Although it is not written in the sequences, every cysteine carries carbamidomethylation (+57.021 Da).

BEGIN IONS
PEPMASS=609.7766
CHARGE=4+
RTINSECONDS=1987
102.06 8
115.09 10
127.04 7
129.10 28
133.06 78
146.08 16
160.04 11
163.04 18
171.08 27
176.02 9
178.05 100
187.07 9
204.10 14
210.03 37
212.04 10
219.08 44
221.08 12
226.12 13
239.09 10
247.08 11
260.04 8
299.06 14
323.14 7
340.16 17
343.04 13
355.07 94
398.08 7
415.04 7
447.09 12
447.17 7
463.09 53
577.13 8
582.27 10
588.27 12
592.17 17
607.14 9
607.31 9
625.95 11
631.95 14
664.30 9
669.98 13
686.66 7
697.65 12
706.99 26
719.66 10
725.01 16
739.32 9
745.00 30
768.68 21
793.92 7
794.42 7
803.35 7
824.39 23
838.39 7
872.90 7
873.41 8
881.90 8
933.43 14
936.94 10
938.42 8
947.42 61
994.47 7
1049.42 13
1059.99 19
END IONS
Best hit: DMSSDLERDHRPHVSMPQNAN (good, 90%)
Formula: C97H154N34O36S2 | Cleavages seen: 9 of 20 | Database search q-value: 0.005 | Protein: Calcitonin (CALCA, P01258) | Organism: Homo sapiens | Order taken from the database: D1-M2, S3-D9, H10-V14
Ion assignments:
  102.06 immonium E
  133.06 y1
  187.07 y2-NH3
  204.10 y2
  219.08 a2
  247.08 b2
  340.16 int(PQN)
  588.27 b15+++
  631.95 b16+++
  664.30 b17+++
  706.99 b18+++
  745.00 b19+++
  768.68 b20+++
  838.39 b14++
  872.90 b15-H2O++
  873.41 b15-H2O++ 13C
  881.90 b15++
  938.42 b16-H2O++
  947.42 b16++
  1049.42 b9
  1059.99 b18++

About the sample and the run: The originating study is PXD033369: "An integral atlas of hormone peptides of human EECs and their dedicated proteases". Taxon: Homo sapiens. Human ileum-derived organoids with doxycycline-inducible NEUROG3 were differentiated into enteroendocrine cells to study prohormone processing. CRISPR-Cas9 knockouts of hormone-processing proteases (PCSK1, PCSK2, PCSK1/PCSK2, CPE, CPB1 and others) were compared with parental and wild-type sibling clones by peptidomics of intracellular lysates and stimulated secretomes, in technical triplicates. Recorded for this sample: genotype: CPE knockout. These are peptides measured without any protease digest. The experiment used Orbitrap Exploris 480 as its mass spectrometer.